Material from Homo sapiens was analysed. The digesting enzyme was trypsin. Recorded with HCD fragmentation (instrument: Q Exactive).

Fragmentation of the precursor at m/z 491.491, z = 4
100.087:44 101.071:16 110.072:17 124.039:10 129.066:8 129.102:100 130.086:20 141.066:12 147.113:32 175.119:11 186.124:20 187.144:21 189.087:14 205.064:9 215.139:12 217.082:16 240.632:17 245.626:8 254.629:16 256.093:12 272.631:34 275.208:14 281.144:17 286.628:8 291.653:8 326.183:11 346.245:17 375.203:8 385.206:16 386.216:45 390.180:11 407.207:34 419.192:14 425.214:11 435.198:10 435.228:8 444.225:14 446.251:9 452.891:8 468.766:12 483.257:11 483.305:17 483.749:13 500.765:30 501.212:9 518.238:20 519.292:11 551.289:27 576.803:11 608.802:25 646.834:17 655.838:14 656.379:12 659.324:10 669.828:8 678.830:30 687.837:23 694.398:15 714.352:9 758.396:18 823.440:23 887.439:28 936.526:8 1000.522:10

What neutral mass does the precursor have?
1961.935 Da, where the mass equals 4 times (m/z − 1.00728).

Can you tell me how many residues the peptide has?
A total of 18 residues.

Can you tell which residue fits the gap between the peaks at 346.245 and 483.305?
The step is 137.060; histidine (H) has residue mass 137.059 and matches it.

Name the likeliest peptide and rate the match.
GKGM[+15.9949]QAGTDTLEM[+15.9949]QHAKK (confident)

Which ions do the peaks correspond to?
mz,ion
101.071,imm Q
110.072,imm H
129.102,y1-H2O
130.086,y1-NH3
147.113,y1
186.124,b2
275.208,y2
286.628,b6-NH3^2+
326.183,b4-CH4SO
346.245,y3
390.180,b4
444.225,y7^2+
468.766,y8-CH4SO^2+
483.305,y4
500.765,y8^2+
501.212,b5-NH3
518.238,b5
519.292,y9-CH4SO^2+
551.289,y9^2+
576.803,y10-CH4SO^2+
608.802,y10^2+
655.838,y12-CH4SO^2+
659.324,y11^2+
678.830,y12-H2O^2+
687.837,y12^2+
694.398,y6-CH4SO
714.352,y13-H2O^2+
758.396,y6
823.440,y7-CH4SO
887.439,y7
936.526,y8-CH4SO
1000.522,y8

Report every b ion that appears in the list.
b2, b4 and b5.